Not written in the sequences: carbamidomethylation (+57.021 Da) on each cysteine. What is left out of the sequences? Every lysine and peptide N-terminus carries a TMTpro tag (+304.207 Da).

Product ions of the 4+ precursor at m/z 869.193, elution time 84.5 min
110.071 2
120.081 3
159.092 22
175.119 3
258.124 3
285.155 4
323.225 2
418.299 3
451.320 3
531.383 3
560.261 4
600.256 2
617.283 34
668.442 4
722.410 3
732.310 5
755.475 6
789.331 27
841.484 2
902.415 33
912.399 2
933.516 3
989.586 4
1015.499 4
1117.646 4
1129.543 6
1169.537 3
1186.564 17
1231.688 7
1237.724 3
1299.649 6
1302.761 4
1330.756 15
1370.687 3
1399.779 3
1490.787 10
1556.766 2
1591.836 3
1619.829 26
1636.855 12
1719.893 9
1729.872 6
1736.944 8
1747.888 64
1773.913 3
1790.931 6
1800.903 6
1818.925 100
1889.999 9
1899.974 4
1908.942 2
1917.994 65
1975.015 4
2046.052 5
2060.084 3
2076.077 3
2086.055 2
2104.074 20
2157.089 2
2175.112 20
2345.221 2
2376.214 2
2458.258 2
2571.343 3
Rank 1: LLHSPHQNVCEQAVWALGNIIGDGPQCR, 0.99
Modifications: only the fixed ones; Theoretical neutral mass: 3472.7417 Da; Intensity explained: 90%; Bonds covered: 24 of 27; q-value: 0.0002
Labelled peaks:
  110.07 Imm-H
  159.09 Imm-W
  175.12 y1
  258.12 internal WA
  285.16 internal LGN
  418.30 b1
  531.38 b2
  560.26 y4
  600.26 y5-NH3
  617.28 y5
  668.44 b3
  732.31 y6
  755.48 b4
  789.33 y7
  902.42 y8
  989.59 b6
  1015.50 y9
  1117.65 b7
  1129.54 y10
  1169.54 y11-NH3
  1186.56 y11
  1231.69 b8
  1299.65 y12
  1302.76 a9
  1330.76 b9
  1370.69 y13
  1490.79 b10
  1556.77 y14
  1591.84 a11
  1619.83 b11
  1719.89 a12
  1729.87 b12-H2O
  1747.89 b12
  1790.93 a13
  1800.90 b13-H2O
  1818.93 b13
  1890.00 a14
  1899.97 b14-H2O
  1917.99 b14
  2076.08 a15
  2086.06 b15-H2O
  2104.07 b15
  2157.09 b16-H2O
  2175.11 b16
  2345.22 b18

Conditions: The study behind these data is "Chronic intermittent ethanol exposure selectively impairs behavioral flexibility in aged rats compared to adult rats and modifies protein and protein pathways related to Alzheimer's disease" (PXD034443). Organism: Rattus norvegicus. Enzyme used for proteolysis: trypsin. The peptides were measured on Q Exactive HF.